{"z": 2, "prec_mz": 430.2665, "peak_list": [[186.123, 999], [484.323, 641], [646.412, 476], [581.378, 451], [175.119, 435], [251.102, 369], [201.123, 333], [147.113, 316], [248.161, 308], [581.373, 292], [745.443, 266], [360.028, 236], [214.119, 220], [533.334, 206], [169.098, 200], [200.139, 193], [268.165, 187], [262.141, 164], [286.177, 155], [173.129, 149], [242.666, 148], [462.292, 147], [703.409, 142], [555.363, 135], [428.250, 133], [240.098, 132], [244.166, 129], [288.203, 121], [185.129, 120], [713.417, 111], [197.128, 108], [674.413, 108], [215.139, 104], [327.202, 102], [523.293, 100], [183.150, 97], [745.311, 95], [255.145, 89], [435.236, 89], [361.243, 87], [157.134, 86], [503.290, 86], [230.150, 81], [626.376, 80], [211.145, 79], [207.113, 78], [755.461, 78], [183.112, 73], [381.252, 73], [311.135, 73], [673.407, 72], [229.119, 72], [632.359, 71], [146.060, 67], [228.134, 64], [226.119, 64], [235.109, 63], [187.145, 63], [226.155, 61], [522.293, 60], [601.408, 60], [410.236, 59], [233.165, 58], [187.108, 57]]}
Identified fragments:
* 147.113 = y1
* 248.161 = y2
* 361.243 = y3
* 462.292 = y4
* 533.334 = y5
* 646.412 = y6
* 214.119 = b2
* 327.202 = b3
* 713.417 = b7
* 230.150 = y2-H2O
* 186.123 = a2
* 268.165 = internal-LAT-H2O
* 286.177 = internal-LAT
Call: NVLATITK (prob. 99%)
Modifications: none; Intensity explained: 32%; Cleavages seen: 6 of 7; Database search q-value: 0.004; Protein match: Methylcrotonoyl-CoA carboxylase beta chain, mitochondrial (MCCC2, Q9HCC0); Protein positions: 480-487; Organism: Homo sapiens; Observed mass: 858.518 Da; Specificity: one end was not made by the enzyme; Residues the ladder does not order: N1-V2

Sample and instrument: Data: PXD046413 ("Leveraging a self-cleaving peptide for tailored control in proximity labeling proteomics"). Organism of origin: Homo sapiens. Recorded for this sample: material: cells; extract: streptavidin pull-down of biotinylated proteins. The protein sample was treated with trypsin for digestion. The experiment used Q Exactive HF as its mass spectrometer. Fragments with a clear isotope pattern were recalculated as singly charged ions.